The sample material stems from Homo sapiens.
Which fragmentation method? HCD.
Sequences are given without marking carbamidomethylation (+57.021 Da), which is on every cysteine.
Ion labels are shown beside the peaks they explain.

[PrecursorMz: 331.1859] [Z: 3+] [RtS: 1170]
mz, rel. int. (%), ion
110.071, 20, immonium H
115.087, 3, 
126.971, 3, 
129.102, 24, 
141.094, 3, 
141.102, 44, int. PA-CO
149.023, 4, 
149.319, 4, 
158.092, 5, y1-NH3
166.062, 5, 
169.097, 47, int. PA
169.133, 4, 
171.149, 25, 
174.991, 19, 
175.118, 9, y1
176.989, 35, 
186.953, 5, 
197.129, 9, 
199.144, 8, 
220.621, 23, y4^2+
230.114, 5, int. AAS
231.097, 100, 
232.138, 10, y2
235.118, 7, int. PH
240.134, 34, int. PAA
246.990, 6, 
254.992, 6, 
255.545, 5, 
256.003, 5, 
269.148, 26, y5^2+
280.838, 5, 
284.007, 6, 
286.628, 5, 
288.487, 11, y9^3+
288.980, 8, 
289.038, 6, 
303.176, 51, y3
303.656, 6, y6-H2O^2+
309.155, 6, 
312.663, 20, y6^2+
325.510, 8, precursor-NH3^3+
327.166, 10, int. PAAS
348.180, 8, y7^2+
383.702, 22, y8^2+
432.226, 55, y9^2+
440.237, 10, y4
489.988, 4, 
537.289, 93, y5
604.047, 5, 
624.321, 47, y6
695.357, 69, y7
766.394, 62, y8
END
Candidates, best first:
* KPAASPHAGR (confidence 99%)
Formula: C42H70N16O12
Bonds covered: 9 of 9
Observed mass: 990.536 Da
Residues the ladder does not order: none